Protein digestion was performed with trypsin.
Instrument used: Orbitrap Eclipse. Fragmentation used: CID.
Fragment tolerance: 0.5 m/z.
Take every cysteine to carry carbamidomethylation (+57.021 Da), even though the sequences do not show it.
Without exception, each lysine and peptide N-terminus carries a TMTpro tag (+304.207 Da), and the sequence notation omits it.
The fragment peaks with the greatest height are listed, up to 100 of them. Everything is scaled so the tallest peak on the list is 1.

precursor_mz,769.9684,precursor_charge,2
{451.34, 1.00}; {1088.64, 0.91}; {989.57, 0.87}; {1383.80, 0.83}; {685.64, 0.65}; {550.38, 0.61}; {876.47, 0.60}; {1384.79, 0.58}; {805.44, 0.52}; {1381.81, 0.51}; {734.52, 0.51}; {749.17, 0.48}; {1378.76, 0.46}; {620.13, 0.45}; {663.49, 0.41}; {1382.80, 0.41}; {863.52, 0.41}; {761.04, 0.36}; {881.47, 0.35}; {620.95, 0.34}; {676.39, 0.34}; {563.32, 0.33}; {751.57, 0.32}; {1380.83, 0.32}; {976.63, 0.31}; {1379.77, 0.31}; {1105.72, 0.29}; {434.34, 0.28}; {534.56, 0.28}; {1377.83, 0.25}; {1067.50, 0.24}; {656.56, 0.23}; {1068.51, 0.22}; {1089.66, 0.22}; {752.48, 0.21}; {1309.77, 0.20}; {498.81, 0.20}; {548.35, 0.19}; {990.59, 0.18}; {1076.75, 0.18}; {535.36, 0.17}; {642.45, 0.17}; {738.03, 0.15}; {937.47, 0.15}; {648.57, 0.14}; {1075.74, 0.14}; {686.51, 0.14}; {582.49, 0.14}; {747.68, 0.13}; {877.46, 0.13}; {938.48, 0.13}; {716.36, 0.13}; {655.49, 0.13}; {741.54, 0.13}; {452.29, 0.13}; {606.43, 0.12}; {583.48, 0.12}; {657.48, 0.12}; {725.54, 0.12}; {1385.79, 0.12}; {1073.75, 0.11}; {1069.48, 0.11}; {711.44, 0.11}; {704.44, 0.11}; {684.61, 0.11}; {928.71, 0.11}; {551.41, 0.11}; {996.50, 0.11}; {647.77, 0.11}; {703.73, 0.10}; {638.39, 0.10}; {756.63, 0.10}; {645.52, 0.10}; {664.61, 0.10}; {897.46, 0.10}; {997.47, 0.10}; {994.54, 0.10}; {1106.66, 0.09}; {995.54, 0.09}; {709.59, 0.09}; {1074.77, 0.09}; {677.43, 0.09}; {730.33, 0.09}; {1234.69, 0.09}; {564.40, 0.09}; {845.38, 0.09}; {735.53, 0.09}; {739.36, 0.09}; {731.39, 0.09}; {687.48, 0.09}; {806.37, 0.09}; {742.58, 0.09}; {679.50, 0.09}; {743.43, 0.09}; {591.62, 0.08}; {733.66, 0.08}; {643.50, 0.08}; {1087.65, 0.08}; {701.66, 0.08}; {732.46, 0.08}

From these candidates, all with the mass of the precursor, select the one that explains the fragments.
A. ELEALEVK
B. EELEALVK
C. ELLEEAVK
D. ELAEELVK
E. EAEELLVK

B fits best.

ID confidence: firm
Interpreted peaks: b1 or y1-NH3 = 434.34, y1 = 451.34, y1 M+1 = 452.29, y2 = 550.38, y2 M+1 = 551.41, b2 = 563.32, b2 M+1 = 564.40, y3-H2O = 645.52, y3 = 663.49, y3 M+1 = 664.61, b3 = 676.39, b3 M+1 = 677.43, y4 = 734.52, y4 M+1 = 735.53, prec-H2O++ = 761.04, b4 = 805.44, b4 M+1 = 806.37, y5 = 863.52, b5 = 876.47, b5 M+1 = 877.46, y6 = 976.63, b6 = 989.57, b6 M+1 = 990.59, y7-H2O = 1087.65, b7 = 1088.64, b7 M+1 = 1089.66, y7 = 1105.72, y7 M+1 = 1106.66